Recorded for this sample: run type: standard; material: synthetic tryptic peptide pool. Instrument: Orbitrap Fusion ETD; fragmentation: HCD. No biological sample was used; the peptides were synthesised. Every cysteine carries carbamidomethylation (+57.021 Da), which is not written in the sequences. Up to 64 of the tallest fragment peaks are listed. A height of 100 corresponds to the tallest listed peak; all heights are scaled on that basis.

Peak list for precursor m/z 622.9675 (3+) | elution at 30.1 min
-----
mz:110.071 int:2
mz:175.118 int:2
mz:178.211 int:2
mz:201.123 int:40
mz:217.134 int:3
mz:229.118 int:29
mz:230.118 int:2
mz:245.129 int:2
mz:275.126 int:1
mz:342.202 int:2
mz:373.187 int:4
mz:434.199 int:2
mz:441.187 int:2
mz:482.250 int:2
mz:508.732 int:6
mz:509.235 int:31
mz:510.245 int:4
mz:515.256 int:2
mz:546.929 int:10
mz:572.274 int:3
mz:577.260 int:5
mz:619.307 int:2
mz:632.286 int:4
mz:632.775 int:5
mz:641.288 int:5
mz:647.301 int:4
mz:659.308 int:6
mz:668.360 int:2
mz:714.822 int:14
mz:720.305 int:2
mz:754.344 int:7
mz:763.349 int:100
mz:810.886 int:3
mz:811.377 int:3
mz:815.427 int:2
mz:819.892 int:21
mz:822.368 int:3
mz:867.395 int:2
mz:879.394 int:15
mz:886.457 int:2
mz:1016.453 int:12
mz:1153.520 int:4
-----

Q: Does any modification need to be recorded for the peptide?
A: Modifications to report: none.

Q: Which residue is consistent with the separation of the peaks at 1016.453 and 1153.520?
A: The difference is 137.067, which corresponds to histidine (H), residue mass 137.059.

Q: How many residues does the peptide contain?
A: 16 amino acid residues.

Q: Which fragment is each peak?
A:
| m/z | ion |
|---|---|
| 110.071 | Imm-H |
| 175.118 | y1 |
| 201.123 | a2 |
| 217.134 | int. PF-CO |
| 229.118 | b2 |
| 230.118 | b2 isotope |
| 245.129 | int. PF |
| 275.126 | int. HH |
| 342.202 | b3 |
| 373.187 | int. PFQ |
| 508.732 | y9²⁺ |
| 509.235 | y13³⁺ |
| 510.245 | int. PFQH |
| 515.256 | y4 |
| 546.929 | y14³⁺ |
| 572.274 | y5 |
| 577.260 | y10²⁺ |
| 632.286 | y11-H2O²⁺ |
| 632.775 | y11-NH3²⁺ |
| 641.288 | y11²⁺ |
| 647.301 | int. PFQHH |
| 659.308 | y6 |
| 714.822 | y12²⁺ |
| 754.344 | y13-H2O²⁺ |
| 763.349 | y13²⁺ |
| 810.886 | y14-H2O²⁺ |
| 811.377 | y14-NH3²⁺ |
| 819.892 | y14²⁺ |
| 822.368 | y7 |
| 879.394 | y8 |
| 1016.453 | y9 |
| 1153.520 | y10 |

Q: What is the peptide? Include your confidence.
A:
* DILPFQHHGYSGPNER: very strong